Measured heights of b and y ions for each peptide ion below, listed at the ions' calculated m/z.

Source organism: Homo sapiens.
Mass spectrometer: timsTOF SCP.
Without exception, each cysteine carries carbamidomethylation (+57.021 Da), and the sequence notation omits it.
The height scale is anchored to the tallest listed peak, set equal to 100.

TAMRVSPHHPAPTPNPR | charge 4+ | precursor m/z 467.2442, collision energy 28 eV
272.172	76	y2+
386.215	95	y3+
483.267	67	y4+
493.762	100	y9++
509.256	100	b9++
584.315	65	y5+
593.301	84	b11++
646.334	59	b6+
681.368	51	y6+
752.405	46	y7+
880.446	61	b8+

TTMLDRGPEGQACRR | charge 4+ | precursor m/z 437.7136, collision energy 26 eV
331.220	48	y2+
374.188	100	y6++
438.709	55	y7++
515.746	83	y9++
747.368	34	y6+

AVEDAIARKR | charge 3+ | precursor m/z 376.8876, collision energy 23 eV
322.222	46	y5++
357.740	36	y6++
415.254	40	y7++
479.775	100	y8++
529.309	27	y9++
530.352	22	y4+
643.436	17	y5+
714.473	12	y6+
829.500	25	y7+

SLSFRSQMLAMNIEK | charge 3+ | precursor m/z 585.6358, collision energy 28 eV
276.155	38	y2+
288.155	33	b3+
389.239	76	y3+
469.232	99	b8++
503.282	75	y4+
561.292	94	b10++
591.325	72	b5+
634.323	71	y5+
705.360	100	y6+
740.376	57	b13++
777.892	79	y13++
806.416	90	b7+
818.444	93	y7+
834.434	85	y14++
937.456	58	b8+

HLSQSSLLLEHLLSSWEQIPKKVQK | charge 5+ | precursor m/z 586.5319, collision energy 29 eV
251.150	81	b2+
364.245	73	y6++
374.240	40	y3+
466.241	38	b4+
502.335	56	y4+
553.273	92	b5+
630.430	37	y5+
640.305	62	b6+
642.377	57	y10++
727.482	96	y6+
729.409	100	y12++
785.951	72	y13++
840.567	42	y7+
842.493	37	y14++

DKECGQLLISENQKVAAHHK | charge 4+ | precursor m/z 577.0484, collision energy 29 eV
284.172	79	y2+
331.690	48	y6++
359.645	33	b6++
373.172	54	b3+
416.187	51	b7++
421.231	21	y3+
492.268	48	y4+
516.789	41	y9++
529.271	30	b9++
533.202	68	b4+
563.305	16	y5+
581.310	54	y10++
590.224	100	b5+
624.826	55	y11++
662.373	34	y6+
681.368	43	y12++
718.282	48	b6+
737.910	82	y13++
790.468	34	y7+
794.452	23	y14++
831.367	61	b7+
944.451	25	b8+
1161.612	19	y10+

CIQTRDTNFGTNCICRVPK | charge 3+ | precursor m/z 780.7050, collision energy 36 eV
244.166	67	y2+
343.234	100	y3+
387.682	62	b6++
402.181	98	b3+
438.206	91	b7++
495.227	92	b8++
523.765	57	y8++
568.761	92	b9++
574.289	82	y9++
597.272	53	b10++
659.329	68	b5+
659.366	80	y5+
772.450	54	y6+
774.356	90	b6+
841.375	99	b14++
932.480	10	y7+
1033.997	52	y17++
1046.523	10	y8+

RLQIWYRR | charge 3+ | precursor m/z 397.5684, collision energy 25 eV
270.192	52	b2+
331.220	36	y2+
398.251	47	b3+
461.256	100	y6++
494.283	41	y3+
508.793	66	b7++
511.335	58	b4+
517.798	20	y7++
860.478	34	b6+

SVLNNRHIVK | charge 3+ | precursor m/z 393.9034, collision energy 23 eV
246.181	77	y2+
411.222	100	b7++
440.759	60	y7++
467.764	83	b8++
496.324	70	y4+
497.301	57	y8++
652.425	30	y5+
684.379	26	b6+
766.468	28	y6+
880.511	40	y7+

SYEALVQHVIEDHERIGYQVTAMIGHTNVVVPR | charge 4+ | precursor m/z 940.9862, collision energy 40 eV
251.103	89	b2+
272.172	84	y2+
342.214	97	y6++
451.182	68	b4+
470.309	62	y4+
489.778	91	y9++
564.266	66	b5+
663.335	59	b6+
697.882	100	y13++
747.417	70	y14++
784.468	23	y7+
921.526	38	y8+
978.548	40	y9+

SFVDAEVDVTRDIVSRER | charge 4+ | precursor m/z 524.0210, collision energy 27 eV
235.108	89	b2+
380.227	62	y6++
547.295	92	y4+
646.363	32	y5+
673.363	57	y11++
722.897	100	y12++
759.447	97	y6+
880.450	68	y15++

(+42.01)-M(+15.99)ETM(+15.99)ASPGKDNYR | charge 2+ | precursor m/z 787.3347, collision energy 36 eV
420.144	89	b3+
452.225	100	y3+
567.179	32	b4+
567.252	32	y4+
638.216	77	b5+
695.347	62	y5+
752.369	65	y6+
822.301	98	b7+
849.421	67	y7+
936.453	76	y8+
1007.490	15	y9+

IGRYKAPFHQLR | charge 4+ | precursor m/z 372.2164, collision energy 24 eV
277.164	25	y4++
288.203	32	y2+
327.214	31	b3+
393.735	45	b7++
416.262	100	y3+
467.269	22	b8++
553.320	84	y4+
618.372	22	b5+
700.389	27	y5+
797.442	25	y6+